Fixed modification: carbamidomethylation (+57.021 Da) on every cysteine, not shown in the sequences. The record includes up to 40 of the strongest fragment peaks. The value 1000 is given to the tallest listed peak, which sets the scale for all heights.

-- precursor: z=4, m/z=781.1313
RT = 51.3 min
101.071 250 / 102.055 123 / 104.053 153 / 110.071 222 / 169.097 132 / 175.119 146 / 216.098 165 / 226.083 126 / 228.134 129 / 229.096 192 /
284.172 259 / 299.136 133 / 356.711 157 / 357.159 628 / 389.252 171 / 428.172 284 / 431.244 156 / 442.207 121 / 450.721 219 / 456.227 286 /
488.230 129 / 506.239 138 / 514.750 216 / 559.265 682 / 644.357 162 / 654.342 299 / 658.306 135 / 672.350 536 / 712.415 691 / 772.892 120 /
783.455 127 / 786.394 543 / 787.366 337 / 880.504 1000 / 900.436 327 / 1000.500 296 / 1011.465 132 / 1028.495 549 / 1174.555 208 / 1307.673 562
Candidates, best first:
* MREAALNNQPMQVMAEPSNEPAPALFHK - 90%
PTMs: none
Monoisotopic mass: 3120.4943 Da
Precursor mass error: +0.6 ppm
Explained intensity: 84%
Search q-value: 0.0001
Protein: Histone-lysine N-methyltransferase Smyd1 (Smyd1, P97443)
Species: Mus musculus
Observed mass: 3120.496 Da
Fragment assignments: 101.071: immonium Q, 102.055: immonium E, 104.053: immonium M, 110.071: immonium H, 169.097: internal-PA, 228.134: internal-LN, 284.172: y2, 299.136: internal-PSN, 356.711: y6^2, 357.159: internal-QPM, 431.244: y3, 442.207: b8-NH3^2, 450.721: b8^2, 456.227: internal-PMQV, 488.230: b4, 506.239: b9-NH3^2, 514.750: b9^2, 559.265: b5, 644.357: a6, 654.342: y12^2, 658.306: internal-PMQVMA, 672.350: b6, 712.415: y6, 783.455: y7, 786.394: b7, 880.504: y8, 900.436: b8, 1000.500: a9, 1011.465: b9-NH3, 1028.495: b9, 1307.673: y12

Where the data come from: Biological source: Mus musculus. Study of the PWK/PhJ mouse as a model of diet-induced steatohepatitis with cardiac dysfunction. Male and female mice housed at thermoneutral or room temperature were fed chow or Western diet, and liver and heart tissues were profiled by label-free proteomics. Sample details: strain: PWK/PhJ; material: heart. Enzymatic digestion was performed using trypsin. Fragmentation by HCD; spectra measured on Orbitrap Exploris 480.